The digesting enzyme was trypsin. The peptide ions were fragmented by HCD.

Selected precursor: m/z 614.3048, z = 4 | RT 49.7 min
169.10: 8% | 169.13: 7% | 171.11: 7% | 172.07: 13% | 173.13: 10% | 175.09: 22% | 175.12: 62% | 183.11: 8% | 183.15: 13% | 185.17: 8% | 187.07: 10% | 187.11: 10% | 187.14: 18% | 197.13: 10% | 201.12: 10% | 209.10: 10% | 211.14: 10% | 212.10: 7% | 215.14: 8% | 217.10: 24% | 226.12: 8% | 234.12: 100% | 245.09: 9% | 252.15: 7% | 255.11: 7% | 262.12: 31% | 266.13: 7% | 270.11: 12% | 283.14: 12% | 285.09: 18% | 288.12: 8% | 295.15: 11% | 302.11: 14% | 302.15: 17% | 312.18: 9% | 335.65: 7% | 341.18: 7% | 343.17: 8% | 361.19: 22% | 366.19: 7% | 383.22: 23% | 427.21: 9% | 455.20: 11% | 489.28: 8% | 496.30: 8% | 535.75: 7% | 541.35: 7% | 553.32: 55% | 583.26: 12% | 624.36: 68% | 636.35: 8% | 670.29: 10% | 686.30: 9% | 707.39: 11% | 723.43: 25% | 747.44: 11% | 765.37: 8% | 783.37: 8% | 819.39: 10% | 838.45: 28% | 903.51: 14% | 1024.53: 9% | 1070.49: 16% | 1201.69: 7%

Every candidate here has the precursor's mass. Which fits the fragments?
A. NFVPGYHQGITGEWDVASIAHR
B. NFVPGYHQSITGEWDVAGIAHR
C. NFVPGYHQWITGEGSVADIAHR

Best fit: B

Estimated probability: 99%
Interpreted peaks: y1 at 175.12 | y2 at 312.18 | y3 at 383.22 | y4 at 496.30 | y5 at 553.32 | y6 at 624.36 | y7 at 723.43 | y8 at 838.45 | y9 at 1024.53 | b2 at 262.12 | b3 at 361.19 | y2-NH3 at 295.15 | y3-NH3 at 366.19 | b2-NH3 at 245.09 | b3-H2O at 343.17 | a2 at 234.12 | int. VP-CO at 169.13 | int. VA at 171.11 | int. SI-CO at 173.13 | int. SI-H2O at 183.11 | int. GE at 187.07 | int. IT-CO at 187.14 | int. VP at 197.13 | int. SI at 201.12 | int. AH at 209.10 | int. IT at 215.14 | int. HQ at 266.13 | int. TGE-H2O at 270.11 | int. TGE at 288.12 | int. WD at 302.11 | int. PGYH at 455.20 | int. PGYHQ at 583.26 | int. PGYHQS at 670.29